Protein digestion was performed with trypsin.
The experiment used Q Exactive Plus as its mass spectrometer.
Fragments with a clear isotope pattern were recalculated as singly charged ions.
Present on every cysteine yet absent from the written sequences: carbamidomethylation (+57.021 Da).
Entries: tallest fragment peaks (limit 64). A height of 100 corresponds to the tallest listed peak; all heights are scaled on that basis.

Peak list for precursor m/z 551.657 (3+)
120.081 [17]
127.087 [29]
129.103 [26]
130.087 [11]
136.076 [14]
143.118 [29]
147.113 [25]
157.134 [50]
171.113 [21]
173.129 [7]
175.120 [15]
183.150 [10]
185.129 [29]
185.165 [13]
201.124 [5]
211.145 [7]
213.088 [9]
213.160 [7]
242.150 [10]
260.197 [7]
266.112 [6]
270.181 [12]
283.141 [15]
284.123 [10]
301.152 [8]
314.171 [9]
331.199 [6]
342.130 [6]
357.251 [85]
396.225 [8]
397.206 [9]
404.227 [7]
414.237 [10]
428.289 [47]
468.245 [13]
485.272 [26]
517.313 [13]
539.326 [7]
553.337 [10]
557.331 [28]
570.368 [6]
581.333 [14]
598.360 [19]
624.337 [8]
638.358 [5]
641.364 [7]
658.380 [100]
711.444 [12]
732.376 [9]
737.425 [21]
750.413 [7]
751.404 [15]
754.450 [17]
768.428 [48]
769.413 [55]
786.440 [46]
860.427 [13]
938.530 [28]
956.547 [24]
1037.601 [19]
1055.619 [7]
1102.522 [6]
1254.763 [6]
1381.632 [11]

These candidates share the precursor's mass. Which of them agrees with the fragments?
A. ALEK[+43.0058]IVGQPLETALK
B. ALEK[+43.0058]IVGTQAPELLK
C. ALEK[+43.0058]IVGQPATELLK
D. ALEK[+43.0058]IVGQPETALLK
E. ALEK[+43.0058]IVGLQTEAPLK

E, namely ALEK[+43.0058]IVGLQTEAPLK. Compare the matched b and y ions: 9 for A, 9 for B, 9 for C, 9 for D and 14 for E.

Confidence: strong
Ion assignments:
  129.103 y1-H2O+
  130.087 y1-NH3+
  143.118 int(GL-CO)
  147.113 y1+
  157.134 a2+
  171.113 int(GL)
  183.150 int(PL-CO)
  185.129 b2+
  185.165 int(IV-CO)
  211.145 int(PL)
  213.160 int(IV)
  242.150 int(LQ)
  260.197 y2+
  270.181 int(IVG)
  283.141 int(EK[+43.0058]-H2O)
  301.152 int(EK[+43.0058])
  314.171 b3+
  357.251 y3+
  396.225 int(LEK[+43.0058]-H2O)
  414.237 int(LEK[+43.0058])
  428.289 y4+
  468.245 b4-NH3+
  485.272 b4+
  539.326 y5-H2O+
  557.331 y5+
  581.333 b5-NH3+
  598.360 b5+
  658.380 y6+
  737.425 b7-NH3+
  754.450 b7+
  768.428 y7-H2O+
  769.413 y7-NH3+
  786.440 y7+
  938.530 y9-H2O+
  956.547 y9+
  1037.601 y10-H2O+
  1055.619 y10+